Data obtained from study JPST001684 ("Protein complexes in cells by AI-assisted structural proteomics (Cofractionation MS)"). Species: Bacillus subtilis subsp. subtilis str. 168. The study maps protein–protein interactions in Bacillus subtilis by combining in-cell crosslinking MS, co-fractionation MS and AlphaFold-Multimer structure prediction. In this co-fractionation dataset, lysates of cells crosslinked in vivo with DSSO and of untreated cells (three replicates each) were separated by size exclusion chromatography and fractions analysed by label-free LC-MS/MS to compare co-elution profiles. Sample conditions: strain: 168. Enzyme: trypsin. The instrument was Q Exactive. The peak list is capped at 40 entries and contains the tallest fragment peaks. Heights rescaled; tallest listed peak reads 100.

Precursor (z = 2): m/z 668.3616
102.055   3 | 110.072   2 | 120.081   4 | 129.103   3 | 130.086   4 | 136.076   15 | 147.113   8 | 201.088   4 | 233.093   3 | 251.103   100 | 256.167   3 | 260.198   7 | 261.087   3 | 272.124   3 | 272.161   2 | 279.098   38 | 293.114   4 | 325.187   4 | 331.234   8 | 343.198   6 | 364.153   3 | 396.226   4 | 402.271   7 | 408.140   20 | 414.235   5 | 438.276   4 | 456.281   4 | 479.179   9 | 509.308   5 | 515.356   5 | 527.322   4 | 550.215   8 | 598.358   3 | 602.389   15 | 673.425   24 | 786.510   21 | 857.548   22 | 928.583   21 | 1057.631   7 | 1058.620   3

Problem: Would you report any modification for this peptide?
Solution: No, nothing to report.

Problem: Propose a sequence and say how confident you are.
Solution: DYEAALASLAALK [0.99]

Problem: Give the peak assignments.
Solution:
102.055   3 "imm E" | 110.072   2 "unknown" | 120.081   4 "unknown" | 129.103   3 "y1-H2O" | 130.086   4 "y1-NH3" | 136.076   15 "imm Y" | 147.113   8 "y1" | 201.088   4 "internal-EA" | 233.093   3 "unknown" | 251.103   100 "a2" | 256.167   3 "internal-AAL" | 260.198   7 "y2" | 261.087   3 "b2-H2O" | 272.124   3 "internal-EAA" | 272.161   2 "internal-LAS" | 279.098   38 "b2" | 293.114   4 "internal-YE" | 325.187   4 "unknown" | 331.234   8 "y3" | 343.198   6 "internal-ALAS" | 364.153   3 "internal-YEA" | 396.226   4 "unknown" | 402.271   7 "y4" | 408.140   20 "b3" | 414.235   5 "unknown" | 438.276   4 "unknown" | 456.281   4 "y10-NH3++" | 479.179   9 "b4" | 509.308   5 "unknown" | 515.356   5 "y5" | 527.322   4 "unknown" | 550.215   8 "b5" | 598.358   3 "unknown" | 602.389   15 "y6" | 673.425   24 "y7" | 786.510   21 "y8" | 857.548   22 "y9" | 928.583   21 "y10" | 1057.631   7 "y11" | 1058.620   3 "unknown"

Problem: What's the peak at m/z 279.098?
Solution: The annotation at m/z 279.098 is b2, which stands for the first 2 residues (DY), charge 1+.

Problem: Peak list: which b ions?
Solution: b2, b3, b4 and b5.

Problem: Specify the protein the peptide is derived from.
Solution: Glycine--tRNA ligase beta subunit (glyS, P54381), residues 621 to 633.